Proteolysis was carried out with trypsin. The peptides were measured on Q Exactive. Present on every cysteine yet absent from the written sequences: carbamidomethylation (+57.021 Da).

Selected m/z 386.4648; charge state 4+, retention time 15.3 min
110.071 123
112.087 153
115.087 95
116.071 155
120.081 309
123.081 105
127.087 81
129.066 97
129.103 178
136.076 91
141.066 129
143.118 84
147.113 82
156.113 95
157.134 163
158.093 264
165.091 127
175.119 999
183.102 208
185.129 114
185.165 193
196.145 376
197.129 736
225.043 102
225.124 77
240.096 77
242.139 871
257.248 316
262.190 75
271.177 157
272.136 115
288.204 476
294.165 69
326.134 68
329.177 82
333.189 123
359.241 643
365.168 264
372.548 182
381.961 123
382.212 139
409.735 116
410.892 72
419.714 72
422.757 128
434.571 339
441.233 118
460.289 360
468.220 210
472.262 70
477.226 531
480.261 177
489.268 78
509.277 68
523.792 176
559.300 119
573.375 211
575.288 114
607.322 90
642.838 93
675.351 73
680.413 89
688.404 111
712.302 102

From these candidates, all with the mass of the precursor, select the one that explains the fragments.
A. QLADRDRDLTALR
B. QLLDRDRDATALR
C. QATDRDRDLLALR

Answer: A
The counts of b and y ions that match are 11 for A, 6 for B and 4 for C.

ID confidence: very strong, 99%
Matched peaks: [(112.09, "imm(R-NH3)"), (157.13, "internal LA-CO"), (158.09, "y1-NH3+"), (175.12, "y1+"), (185.13, "internal LA"), (225.12, "b2-NH3+"), (271.18, "y2-NH3+"), (272.14, "internal DR"), (288.20, "y2+"), (359.24, "y3+"), (372.55, "y9+++"), (381.96, "prec-H2O++++"), (382.21, "prec-NH3++++"), (410.89, "y10+++"), (419.71, "b7-NH3++"), (422.76, "y7++"), (434.57, "y11+++"), (460.29, "y4+"), (472.26, "y12+++"), (477.23, "b8-NH3++"), (573.38, "y5+"), (607.32, "y10-NH3++"), (642.84, "y11-NH3++"), (688.40, "y6+")]